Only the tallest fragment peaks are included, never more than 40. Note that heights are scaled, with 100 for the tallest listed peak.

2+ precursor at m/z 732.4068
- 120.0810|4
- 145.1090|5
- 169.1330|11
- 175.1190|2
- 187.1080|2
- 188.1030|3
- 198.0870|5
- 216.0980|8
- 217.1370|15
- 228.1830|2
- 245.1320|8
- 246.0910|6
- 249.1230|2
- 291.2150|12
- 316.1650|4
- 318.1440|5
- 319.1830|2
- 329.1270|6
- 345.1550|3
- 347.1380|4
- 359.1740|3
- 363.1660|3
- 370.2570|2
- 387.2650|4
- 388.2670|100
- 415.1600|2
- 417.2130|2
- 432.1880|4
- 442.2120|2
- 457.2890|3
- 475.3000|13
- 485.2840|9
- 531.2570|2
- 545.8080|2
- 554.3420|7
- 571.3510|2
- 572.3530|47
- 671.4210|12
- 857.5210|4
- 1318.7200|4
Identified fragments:
291.2150: y1
388.2670: y2
475.3000: y3
572.3530: y4
671.4210: y5
857.5210: y7
245.1320: b2
359.1740: b3
370.2570: y2-H2O
457.2890: y3-H2O
554.3420: y4-H2O
442.2120: b4-H2O
217.1370: a2
187.1080: SV internal
188.1030: NT-CO internal
198.0870: NT-H2O internal
216.0980: NT internal
246.0910: MN internal
249.1230: TF internal
329.1270: MNT-H2O internal
345.1550: NTF-H2O internal
347.1380: MNT internal
363.1660: NTF internal
120.0810: immonium F
145.1090: cleaved tag
Proposed peptide: IMNTFSVVPSPK[+144.1021]
Estimated probability: 0.99
Formula: C64[13C]3H110N15[15N]O18S
Theoretical neutral mass: 1462.7976 Da
Matched intensity: 83%
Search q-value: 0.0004
Neutral mass: 1462.799 Da

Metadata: Species: Mus musculus. Experimental condition: material: sperm; itraq mix: Cmtm4 knockout and wild type. Proteins were proteolysed with trypsin. Acquisition instrument: Q Exactive.